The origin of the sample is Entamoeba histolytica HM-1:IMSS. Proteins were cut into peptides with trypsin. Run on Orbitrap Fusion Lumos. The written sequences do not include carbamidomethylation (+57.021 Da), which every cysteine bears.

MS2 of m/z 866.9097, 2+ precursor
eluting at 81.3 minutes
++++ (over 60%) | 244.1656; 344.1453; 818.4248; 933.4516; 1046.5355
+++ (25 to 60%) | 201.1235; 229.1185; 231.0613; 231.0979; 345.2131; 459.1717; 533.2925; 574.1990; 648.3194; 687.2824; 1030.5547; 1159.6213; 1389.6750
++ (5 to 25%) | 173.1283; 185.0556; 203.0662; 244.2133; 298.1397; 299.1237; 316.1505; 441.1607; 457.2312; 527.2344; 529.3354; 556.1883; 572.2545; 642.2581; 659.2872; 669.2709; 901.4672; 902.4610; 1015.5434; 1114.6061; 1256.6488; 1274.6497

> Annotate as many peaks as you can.
201.1235,int. DL-CO
203.0662,a2+
229.1185,int. DL
231.0613,b2+
244.1656,y2+
316.1505,a3+
344.1453,b3+
345.2131,y3+
441.1607,b4-H2O+
457.2312,int. LDDL
459.1717,b4+
533.2925,y5+
556.1883,b5-H2O+
574.1990,b5+
648.3194,y6+
659.2872,a6+
669.2709,b6-H2O+
687.2824,b6+
818.4248,y8+
933.4516,y9+
1046.5355,y10+
1159.6213,y11+
1274.6497,y12+
1389.6750,y13+

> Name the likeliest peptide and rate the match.
DDLDDLLDGIDSTTPK
Assignment confidence: very strong, 99%

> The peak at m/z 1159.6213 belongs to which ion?
Peak m/z 1159.6213 -> y11+: the last 11 residues (LLDGIDSTTPK), charge 1+.

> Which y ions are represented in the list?
y2, y3, y5, y6, y8, y9, y10, y11, y12 and y13.

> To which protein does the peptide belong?
LIM zinc finger domain containing protein (EHI_022960, C4LUK9), residues 199 to 214.

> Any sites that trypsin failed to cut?
Count: 0.